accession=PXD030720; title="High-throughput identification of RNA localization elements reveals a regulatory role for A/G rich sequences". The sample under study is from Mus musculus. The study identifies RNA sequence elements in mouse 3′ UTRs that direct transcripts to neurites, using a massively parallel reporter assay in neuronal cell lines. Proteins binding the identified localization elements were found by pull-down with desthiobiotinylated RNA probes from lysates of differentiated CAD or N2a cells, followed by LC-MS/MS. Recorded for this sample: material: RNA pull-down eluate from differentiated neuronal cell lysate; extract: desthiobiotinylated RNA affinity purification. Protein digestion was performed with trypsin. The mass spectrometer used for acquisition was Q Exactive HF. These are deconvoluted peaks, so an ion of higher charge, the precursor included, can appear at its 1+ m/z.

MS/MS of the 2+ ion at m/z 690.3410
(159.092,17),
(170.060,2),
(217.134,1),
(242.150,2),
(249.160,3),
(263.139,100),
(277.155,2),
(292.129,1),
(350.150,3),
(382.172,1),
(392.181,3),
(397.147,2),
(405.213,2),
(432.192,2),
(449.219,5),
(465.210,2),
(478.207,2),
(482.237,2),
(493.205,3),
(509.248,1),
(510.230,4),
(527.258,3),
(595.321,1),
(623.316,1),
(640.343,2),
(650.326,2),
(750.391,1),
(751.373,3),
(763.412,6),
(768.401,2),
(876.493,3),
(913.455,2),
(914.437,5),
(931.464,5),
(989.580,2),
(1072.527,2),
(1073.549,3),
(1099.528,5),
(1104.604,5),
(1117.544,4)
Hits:
1) LGGNGQLQYWPF | highly likely, 90%
Formula: C66H90N16O17; Theoretical neutral mass: 1378.6670 Da; Precursor error: +0.3 ppm; Intensity explained: 79%; Bonds covered: 5 of 11; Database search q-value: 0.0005; Precursor neutral mass: 1378.667 Da; Termini: one end was not made by the enzyme
Fragment assignments: Imm-W 159.092; internal-QL 242.150; y2 263.139; internal-QY 292.129; internal-YW 350.150; b5-NH3 382.172; internal-LQY 405.213; y3 449.219; internal-QYW 478.207; b6-H2O 509.248; b6-NH3 510.230; b6 527.258; b7-NH3 623.316; b7 640.343; b8-H2O 750.391; b8-NH3 751.373; b8 768.401; b9-H2O 913.455; b9-NH3 914.437; b9 931.464; b10-H2O 1099.528; b10 1117.544